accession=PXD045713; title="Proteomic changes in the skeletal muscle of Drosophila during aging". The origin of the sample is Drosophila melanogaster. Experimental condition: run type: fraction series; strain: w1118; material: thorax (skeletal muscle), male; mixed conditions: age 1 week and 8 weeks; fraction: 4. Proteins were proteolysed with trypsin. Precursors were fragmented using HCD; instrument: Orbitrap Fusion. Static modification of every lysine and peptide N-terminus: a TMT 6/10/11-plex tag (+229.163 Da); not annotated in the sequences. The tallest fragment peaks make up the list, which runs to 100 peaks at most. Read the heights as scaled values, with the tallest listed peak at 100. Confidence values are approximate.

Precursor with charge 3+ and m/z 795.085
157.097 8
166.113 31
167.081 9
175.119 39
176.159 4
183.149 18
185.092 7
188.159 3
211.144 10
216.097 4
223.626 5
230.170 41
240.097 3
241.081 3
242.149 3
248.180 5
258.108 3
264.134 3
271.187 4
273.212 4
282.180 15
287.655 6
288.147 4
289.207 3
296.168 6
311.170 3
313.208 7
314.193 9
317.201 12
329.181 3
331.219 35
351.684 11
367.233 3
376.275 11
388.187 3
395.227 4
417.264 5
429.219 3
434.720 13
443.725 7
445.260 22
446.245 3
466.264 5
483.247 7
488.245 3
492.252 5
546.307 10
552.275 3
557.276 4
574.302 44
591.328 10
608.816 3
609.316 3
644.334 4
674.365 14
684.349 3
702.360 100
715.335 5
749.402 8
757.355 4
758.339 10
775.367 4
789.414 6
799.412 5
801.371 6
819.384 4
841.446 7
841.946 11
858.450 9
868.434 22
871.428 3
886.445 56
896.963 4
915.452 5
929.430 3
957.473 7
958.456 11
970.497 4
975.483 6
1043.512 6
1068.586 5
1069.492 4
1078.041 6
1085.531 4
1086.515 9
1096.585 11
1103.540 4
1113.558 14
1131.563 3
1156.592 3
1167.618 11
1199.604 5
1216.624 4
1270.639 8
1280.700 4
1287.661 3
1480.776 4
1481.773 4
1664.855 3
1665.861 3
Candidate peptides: {"SQEQPSPIALQSIAEEDRR": 0.99}
Modified residues: only the fixed ones | Elemental formula: C97[13C]4H168N29[15N]O36 | Share of listed intensity explained: 82% | Bonds covered: 15 of 18 | Neutral mass: 2382.233 Da | Stretches of unproven order: P7-I8, S12-I13, A14-E15
Annotation:
int(PS-CO) 157.097
y2++ 166.113
int(PS-H2O) 167.081
y1+ 175.119
int(PI-CO) 183.149
int(PS) 185.092
int(PI) 211.144
int(QS) 216.097
y3++ 223.626
cleaved tag 230.170
int(QE-H2O) 240.097
int(LQ) 242.149
int(QE) 258.108
int(PIA) 282.180
y4++ 288.147
a1+ 289.207
int(LQS-H2O) 311.170
y2-H2O+ 313.208
y2-NH3+ 314.193
b1+ 317.201
int(LQS) 329.181
y2+ 331.219
y6++ 388.187
int(PSPI) 395.227
a2+ 417.264
y3-NH3+ 429.219
b2+ 445.260
y3+ 446.245
int(PSPIA) 466.264
y8++ 488.245
a3+ 546.307
y9++ 552.275
b3-NH3+ 557.276
b3+ 574.302
y10++ 608.816
y10++ iso1 609.316
y11++ 644.334
a4+ 674.365
b4-H2O+ 684.349
b4+ 702.360
y13++ 749.402
y6-H2O+ 757.355
y6-NH3+ 758.339
y6+ 775.367
precursor-NH3+++ 789.414
b5+ 799.412
y15++ 841.446
y15++ iso1 841.946
a6+ 858.450
b6-H2O+ 868.434
y7-NH3+ 871.428
b6+ 886.445
y16-NH3++ 896.963
y8-H2O+ 957.473
y8-NH3+ 958.456
y8+ 975.483
a8+ 1068.586
y9-H2O+ 1085.531
y9-NH3+ 1086.515
b8+ 1096.585
y9+ 1103.540
b9+ 1167.618
y10-NH3+ 1199.604
y10+ 1216.624
y11-NH3+ 1270.639
b10+ 1280.700
y11+ 1287.661
y13-NH3+ 1480.776
y13-NH3+ iso1 1481.773
y15-NH3+ 1664.855
y15-NH3+ iso1 1665.861